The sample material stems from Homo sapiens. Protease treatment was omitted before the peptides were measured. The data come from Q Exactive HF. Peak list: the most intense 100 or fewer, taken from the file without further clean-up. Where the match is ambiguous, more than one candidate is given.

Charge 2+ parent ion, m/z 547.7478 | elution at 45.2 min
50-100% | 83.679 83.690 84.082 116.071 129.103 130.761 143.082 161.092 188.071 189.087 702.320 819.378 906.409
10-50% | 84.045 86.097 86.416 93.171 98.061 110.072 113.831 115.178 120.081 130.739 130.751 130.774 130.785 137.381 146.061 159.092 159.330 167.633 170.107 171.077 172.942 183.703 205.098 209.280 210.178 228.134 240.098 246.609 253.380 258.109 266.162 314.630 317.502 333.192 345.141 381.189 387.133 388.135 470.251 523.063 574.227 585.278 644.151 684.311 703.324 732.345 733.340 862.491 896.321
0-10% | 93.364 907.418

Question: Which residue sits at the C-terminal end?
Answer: W, tryptophan.

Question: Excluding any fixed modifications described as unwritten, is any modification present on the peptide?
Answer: No, none to report.

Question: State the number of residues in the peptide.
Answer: Length: 9 residues.

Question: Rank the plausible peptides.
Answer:
  STSSFDHKW (99%)

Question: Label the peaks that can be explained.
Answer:
84.08	imm. K-NH3
110.07	imm. H
120.08	imm. F
159.09	imm. W
161.09	a2
171.08	b2-H2O
189.09	b2
205.10	y1
258.11	b3-H2O
333.19	y2
345.14	b4-H2O
381.19	DHK internal
470.25	y3
585.28	y4
732.35	y5
819.38	y6
906.41	y7
907.42	y7 isotope

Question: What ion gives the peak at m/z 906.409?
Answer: What appears at m/z 906.409 is y7, namely the last 7 residues (SSFDHKW), charge 1+.

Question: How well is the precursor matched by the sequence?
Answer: A theoretical m/z of 547.7487 puts the error at -1.7 ppm.